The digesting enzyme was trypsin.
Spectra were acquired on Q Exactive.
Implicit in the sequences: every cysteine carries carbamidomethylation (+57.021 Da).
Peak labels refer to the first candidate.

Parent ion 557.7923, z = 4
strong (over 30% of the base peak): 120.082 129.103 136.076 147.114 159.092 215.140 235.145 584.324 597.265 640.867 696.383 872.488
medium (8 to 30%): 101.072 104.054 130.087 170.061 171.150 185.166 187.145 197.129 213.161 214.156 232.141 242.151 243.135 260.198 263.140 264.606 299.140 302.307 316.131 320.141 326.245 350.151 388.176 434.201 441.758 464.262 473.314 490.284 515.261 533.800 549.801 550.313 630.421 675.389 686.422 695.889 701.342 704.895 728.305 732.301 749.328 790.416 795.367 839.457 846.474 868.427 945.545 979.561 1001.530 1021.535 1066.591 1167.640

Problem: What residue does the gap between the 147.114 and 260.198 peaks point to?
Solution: The gap amounts to 113.084; the matching residue is leucine or isoleucine (L/I) at residue mass 113.084.

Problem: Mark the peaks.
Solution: 101.072 = Q immonium | 129.103 = y1-H2O | 130.087 = y1-NH3 | 136.076 = Y immonium | 147.114 = y1 | 159.092 = W immonium | 187.145 = y3^2 | 197.129 = IT-H2O internal | 214.156 = QI-CO internal | 215.140 = IT internal | 235.145 = a2 | 242.151 = QI internal | 243.135 = EI internal | 260.198 = y2 | 263.140 = b2 | 316.131 = WE internal | 350.151 = YW internal | 441.758 = y7^2 | 490.284 = y8^2 | 533.800 = y9^2 | 584.324 = y10^2 | 630.421 = y5 | 640.867 = y11^2 | 695.889 = y12-H2O^2 | 696.383 = y12-NH3^2 | 704.895 = y12^2 | 732.301 = b6-NH3 | 749.328 = b6 | 979.561 = y8 | 1066.591 = y9 | 1167.640 = y10

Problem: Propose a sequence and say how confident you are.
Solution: VYWENGAQITSPHDKEILK
Reliability: very strong, 99%
Competing matches: n/a

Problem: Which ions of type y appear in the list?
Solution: y1, y2, y3, y5, y7, y8, y9, y10, y11 and y12.

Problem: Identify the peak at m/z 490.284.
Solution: The ion at m/z 490.284 is y8^2, corresponding to the last 8 residues (PHDKEILK), charge 2+.